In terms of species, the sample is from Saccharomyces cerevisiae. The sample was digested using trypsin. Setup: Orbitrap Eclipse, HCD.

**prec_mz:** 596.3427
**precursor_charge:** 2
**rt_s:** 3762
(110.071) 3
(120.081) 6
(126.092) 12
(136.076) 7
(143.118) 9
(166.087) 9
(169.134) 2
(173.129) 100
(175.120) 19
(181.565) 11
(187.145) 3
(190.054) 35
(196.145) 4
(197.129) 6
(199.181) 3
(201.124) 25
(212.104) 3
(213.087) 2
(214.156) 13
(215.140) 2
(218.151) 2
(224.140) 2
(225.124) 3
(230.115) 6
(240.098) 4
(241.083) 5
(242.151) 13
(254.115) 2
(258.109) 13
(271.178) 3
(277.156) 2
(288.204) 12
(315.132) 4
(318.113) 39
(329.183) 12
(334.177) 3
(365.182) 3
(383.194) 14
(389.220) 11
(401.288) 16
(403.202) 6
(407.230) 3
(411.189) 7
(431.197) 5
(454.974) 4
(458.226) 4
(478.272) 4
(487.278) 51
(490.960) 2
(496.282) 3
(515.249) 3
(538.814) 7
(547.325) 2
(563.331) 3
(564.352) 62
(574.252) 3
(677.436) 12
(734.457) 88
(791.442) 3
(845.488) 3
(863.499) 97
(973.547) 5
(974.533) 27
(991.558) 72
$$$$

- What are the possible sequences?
  1. SLQEGIYLLR (confident)

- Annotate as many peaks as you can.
  Y immonium at 136.08, a2 at 173.13, y1 at 175.12, b2 at 201.12, internal-LQ-CO at 214.16, internal-QE-CO at 230.12, internal-QE-H2O at 240.10, internal-LQ at 242.15, internal-QE at 258.11, y2-NH3 at 271.18, internal-IY at 277.16, y2 at 288.20, internal-QEG at 315.13, b3 at 329.18, internal-GIY at 334.18, y3 at 401.29, b4 at 458.23, y8-H2O^2+ at 487.28, y8^2+ at 496.28, b5 at 515.25, y4-NH3 at 547.33, y4 at 564.35, y5 at 677.44, y6 at 734.46, y7-H2O at 845.49, y7 at 863.50, y8-H2O at 973.55, y8-NH3 at 974.53, y8 at 991.56